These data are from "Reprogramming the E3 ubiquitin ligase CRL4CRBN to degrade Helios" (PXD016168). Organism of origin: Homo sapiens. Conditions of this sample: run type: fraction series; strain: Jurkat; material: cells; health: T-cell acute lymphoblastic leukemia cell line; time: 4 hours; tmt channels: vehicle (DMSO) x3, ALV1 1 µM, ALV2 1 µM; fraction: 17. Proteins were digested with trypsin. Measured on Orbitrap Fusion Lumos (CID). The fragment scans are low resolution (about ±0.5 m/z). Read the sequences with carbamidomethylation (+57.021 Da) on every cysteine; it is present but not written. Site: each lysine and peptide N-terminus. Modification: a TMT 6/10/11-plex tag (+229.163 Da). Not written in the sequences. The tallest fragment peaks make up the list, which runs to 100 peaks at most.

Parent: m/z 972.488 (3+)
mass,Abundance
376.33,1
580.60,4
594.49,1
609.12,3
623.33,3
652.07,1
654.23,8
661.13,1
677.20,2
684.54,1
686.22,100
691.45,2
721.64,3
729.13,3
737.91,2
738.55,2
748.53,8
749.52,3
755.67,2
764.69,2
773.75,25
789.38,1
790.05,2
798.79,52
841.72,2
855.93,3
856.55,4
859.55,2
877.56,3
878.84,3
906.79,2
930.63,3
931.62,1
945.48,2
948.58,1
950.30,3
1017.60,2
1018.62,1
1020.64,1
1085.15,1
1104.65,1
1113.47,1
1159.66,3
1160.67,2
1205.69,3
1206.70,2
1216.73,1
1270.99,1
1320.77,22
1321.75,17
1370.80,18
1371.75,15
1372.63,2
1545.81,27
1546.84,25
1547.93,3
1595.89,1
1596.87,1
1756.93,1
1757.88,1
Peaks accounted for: 376.33 (y1+) | 691.45 (y4+) | 748.53 (y5+) | 877.56 (y6+) | 948.58 (y7+) | 1159.66 (y10+) | 580.60 (y10++) | 1216.73 (y11+) | 609.12 (y11++) | 1370.80 (y13+) | 686.22 (y13++) | 721.64 (y14++) | 1595.89 (y16+) | 798.79 (y16++) | 855.93 (y17++) | 950.30 (y19++) | 1017.60 (b9+) | 1104.65 (b10+) | 1205.69 (b11+) | 1320.77 (b12+) | 737.91 (b14++) | 1545.81 (b15+) | 773.75 (b15++) | 1756.93 (b18+) | 729.13 (b14-H2O++) | 749.52 (y5+ 13C) | 1018.62 (b9+ 13C) | 1160.67 (y10+ 13C) | 1206.70 (b11+ 13C) | 1321.75 (b12+ 13C) | 1371.75 (y13+ 13C) | 1546.84 (b15+ 13C) | 1596.87 (y16+ 13C) | 1757.88 (b18+ 13C)
Candidate peptides:
1) ALASGTEASSTDPGAPGGPGGAEGPM[+15.9949]AK: near certain, 99%
Chemical formula: C116[13C]8H201N31[15N]2O45S
Bonds covered: 13 of 27
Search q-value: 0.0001
From protein: Ubiquitin-conjugating enzyme E2 S (UBE2S, Q16763)
Residues: 170-197
Species: Homo sapiens
Precursor neutral mass: 2914.442 Da